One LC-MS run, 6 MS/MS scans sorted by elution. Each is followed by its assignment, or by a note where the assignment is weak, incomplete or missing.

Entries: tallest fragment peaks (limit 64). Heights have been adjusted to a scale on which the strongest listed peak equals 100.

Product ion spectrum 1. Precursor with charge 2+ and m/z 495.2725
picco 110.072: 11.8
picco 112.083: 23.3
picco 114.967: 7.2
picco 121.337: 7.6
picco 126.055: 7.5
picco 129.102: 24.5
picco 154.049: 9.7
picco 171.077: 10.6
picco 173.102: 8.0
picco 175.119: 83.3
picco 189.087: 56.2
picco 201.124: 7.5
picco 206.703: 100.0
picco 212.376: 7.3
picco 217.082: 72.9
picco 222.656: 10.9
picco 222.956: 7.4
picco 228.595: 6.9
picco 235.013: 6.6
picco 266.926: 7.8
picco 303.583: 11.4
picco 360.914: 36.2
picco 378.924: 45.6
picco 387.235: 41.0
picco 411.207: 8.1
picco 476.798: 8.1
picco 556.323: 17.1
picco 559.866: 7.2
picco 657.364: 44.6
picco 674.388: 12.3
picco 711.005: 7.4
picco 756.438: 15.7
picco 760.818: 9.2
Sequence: not identified

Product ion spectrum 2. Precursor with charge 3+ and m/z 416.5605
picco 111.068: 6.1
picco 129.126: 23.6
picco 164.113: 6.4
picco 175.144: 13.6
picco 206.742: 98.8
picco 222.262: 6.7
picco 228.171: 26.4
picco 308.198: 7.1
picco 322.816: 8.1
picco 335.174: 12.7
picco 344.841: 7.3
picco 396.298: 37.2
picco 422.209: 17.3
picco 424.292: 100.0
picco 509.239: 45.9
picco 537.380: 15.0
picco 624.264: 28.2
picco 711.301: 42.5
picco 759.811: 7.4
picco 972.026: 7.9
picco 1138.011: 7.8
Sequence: unknown

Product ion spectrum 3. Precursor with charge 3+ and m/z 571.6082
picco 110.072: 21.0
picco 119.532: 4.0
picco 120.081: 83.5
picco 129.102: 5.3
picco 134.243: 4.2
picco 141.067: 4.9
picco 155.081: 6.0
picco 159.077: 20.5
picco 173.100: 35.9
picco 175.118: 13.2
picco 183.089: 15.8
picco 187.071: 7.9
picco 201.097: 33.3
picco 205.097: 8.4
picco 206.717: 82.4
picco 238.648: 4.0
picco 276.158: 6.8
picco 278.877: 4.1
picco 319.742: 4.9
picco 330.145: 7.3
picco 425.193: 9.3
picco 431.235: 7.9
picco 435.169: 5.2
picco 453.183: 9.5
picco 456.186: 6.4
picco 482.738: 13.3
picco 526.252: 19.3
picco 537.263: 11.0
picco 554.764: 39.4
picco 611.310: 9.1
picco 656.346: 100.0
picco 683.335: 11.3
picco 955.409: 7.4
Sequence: EAFGSLGSGGGHPQAGGAR (high, 90%)
Error: +0.1 ppm | Bonds covered: 8 of 18 | Organism: Pyrococcus furiosus | Stretches of unproven order: E1-F3, G4-S5, G9-H12, P13-Q14, A15-A18
Interpreted peaks:
picco 110.072: 21.0 Imm-H
picco 119.532: 4.0 ?
picco 120.081: 83.5 Imm-F
picco 129.102: 5.3 ?
picco 134.243: 4.2 ?
picco 141.067: 4.9 ?
picco 155.081: 6.0 ?
picco 159.077: 20.5 ?
picco 173.100: 35.9 ?
picco 175.118: 13.2 y1
picco 183.089: 15.8 ?
picco 187.071: 7.9 ?
picco 201.097: 33.3 ?
picco 205.097: 8.4 internal FG
picco 206.717: 82.4 ?
picco 238.648: 4.0 ?
picco 276.158: 6.8 ?
picco 278.877: 4.1 ?
picco 319.742: 4.9 ?
picco 330.145: 7.3 b3-18
picco 425.193: 9.3 ?
picco 431.235: 7.9 y5
picco 435.169: 5.2 ?
picco 453.183: 9.5 ?
picco 456.186: 6.4 ?
picco 482.738: 13.3 y11^2
picco 526.252: 19.3 y12^2
picco 537.263: 11.0 ?
picco 554.764: 39.4 y13^2
picco 611.310: 9.1 y14^2
picco 656.346: 100.0 y7
picco 683.335: 11.3 y16^2
picco 955.409: 7.4 ?

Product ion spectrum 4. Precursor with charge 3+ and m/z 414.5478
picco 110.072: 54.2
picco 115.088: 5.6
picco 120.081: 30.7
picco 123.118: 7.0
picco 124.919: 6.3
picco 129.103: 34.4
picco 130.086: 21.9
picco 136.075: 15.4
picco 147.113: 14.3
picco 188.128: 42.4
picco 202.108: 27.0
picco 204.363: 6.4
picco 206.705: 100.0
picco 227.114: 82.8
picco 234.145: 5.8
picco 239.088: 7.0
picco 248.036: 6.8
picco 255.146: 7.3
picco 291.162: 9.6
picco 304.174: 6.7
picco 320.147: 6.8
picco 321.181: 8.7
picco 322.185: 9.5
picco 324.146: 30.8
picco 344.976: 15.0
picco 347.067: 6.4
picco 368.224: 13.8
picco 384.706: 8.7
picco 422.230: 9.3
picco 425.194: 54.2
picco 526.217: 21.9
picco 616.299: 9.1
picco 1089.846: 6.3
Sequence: TWHLAPNTSSK (high, 95%)
Error: +1.2 ppm | Bonds covered: 5 of 10 | Organism: Pyrococcus furiosus | Stretches of unproven order: T1-H3, L4-N7
Interpreted peaks:
picco 110.072: 54.2 Imm-H
picco 115.088: 5.6 ?
picco 120.081: 30.7 ?
picco 123.118: 7.0 ?
picco 124.919: 6.3 ?
picco 129.103: 34.4 y1-18
picco 130.086: 21.9 y1-17
picco 136.075: 15.4 ?
picco 147.113: 14.3 y1
picco 188.128: 42.4 ?
picco 202.108: 27.0 ?
picco 204.363: 6.4 ?
picco 206.705: 100.0 ?
picco 227.114: 82.8 ?
picco 234.145: 5.8 y2
picco 239.088: 7.0 ?
picco 248.036: 6.8 ?
picco 255.146: 7.3 ?
picco 291.162: 9.6 ?
picco 304.174: 6.7 ?
picco 320.147: 6.8 ?
picco 321.181: 8.7 y3
picco 322.185: 9.5 ?
picco 324.146: 30.8 ?
picco 344.976: 15.0 ?
picco 347.067: 6.4 ?
picco 368.224: 13.8 ?
picco 384.706: 8.7 ?
picco 422.230: 9.3 y4
picco 425.194: 54.2 b3
picco 526.217: 21.9 ?
picco 616.299: 9.1 y6-17
picco 1089.846: 6.3 ?

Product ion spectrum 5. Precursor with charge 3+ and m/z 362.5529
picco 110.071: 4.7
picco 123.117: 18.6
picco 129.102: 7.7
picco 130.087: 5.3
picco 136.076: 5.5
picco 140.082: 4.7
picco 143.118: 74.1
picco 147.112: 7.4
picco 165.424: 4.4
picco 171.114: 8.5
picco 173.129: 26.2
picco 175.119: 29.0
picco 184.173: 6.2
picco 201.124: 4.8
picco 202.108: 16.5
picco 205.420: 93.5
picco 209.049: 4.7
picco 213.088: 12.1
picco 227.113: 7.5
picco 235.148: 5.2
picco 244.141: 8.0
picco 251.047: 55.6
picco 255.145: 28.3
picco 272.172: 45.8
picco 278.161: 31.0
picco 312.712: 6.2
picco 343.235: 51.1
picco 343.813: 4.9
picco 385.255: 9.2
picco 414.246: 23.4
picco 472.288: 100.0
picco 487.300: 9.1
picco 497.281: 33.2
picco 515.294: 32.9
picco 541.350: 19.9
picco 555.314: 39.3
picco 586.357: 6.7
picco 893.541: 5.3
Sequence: no confident match

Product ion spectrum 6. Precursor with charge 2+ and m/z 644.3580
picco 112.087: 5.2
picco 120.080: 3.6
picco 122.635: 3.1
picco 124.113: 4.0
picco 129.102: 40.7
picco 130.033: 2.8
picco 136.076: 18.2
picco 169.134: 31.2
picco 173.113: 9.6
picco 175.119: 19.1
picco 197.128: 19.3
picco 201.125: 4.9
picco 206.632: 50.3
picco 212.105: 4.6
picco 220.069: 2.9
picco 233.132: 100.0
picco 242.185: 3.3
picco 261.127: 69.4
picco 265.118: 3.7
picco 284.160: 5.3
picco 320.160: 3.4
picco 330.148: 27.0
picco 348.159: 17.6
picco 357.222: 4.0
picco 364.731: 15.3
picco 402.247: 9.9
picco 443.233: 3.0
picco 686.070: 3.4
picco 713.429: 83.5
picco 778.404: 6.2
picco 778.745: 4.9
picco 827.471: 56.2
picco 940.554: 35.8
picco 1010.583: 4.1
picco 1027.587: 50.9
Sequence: M[+15.9949]LSINPTLINR (very high, 99%)
Error: -0.2 ppm | Bonds covered: 6 of 10 | Organism: Pyrococcus furiosus | Stretches of unproven order: M1-L2, P6-L8, I9-N10
Interpreted peaks:
picco 112.087: 5.2 Imm-R-17
picco 120.080: 3.6 ?
picco 122.635: 3.1 ?
picco 124.113: 4.0 ?
picco 129.102: 40.7 ?
picco 130.033: 2.8 ?
picco 136.076: 18.2 ?
picco 169.134: 31.2 ?
picco 173.113: 9.6 ?
picco 175.119: 19.1 y1
picco 197.128: 19.3 b2-64
picco 201.125: 4.9 internal LS
picco 206.632: 50.3 ?
picco 212.105: 4.6 ?
picco 220.069: 2.9 ?
picco 233.132: 100.0 a2
picco 242.185: 3.3 ?
picco 261.127: 69.4 b2
picco 265.118: 3.7 ?
picco 284.160: 5.3 b3-64
picco 320.160: 3.4 a3
picco 330.148: 27.0 b3-18
picco 348.159: 17.6 b3
picco 357.222: 4.0 y6^2
picco 364.731: 15.3 ?
picco 402.247: 9.9 y3
picco 443.233: 3.0 b4-18
picco 686.070: 3.4 ?
picco 713.429: 83.5 y6
picco 778.404: 6.2 ?
picco 778.745: 4.9 ?
picco 827.471: 56.2 y7
picco 940.554: 35.8 y8
picco 1010.583: 4.1 ?
picco 1027.587: 50.9 y9

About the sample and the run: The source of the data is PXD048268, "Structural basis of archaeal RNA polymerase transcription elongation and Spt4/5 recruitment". The sample originates from Pyrococcus furiosus. Conditions of this sample: strain: HisOnly; material: His-tag affinity eluate from cell lysate; genotype: plasmid expressing 6xHis-tag only; treatment: pulldown bait: His-tag only (control); time: 12 hours growth; medium: half-strength SME with yeast extract, peptone, pyruvate; setting: 95 °C, anaerobic. Proteins were cut into peptides with trypsin. Measured on Q Exactive HF.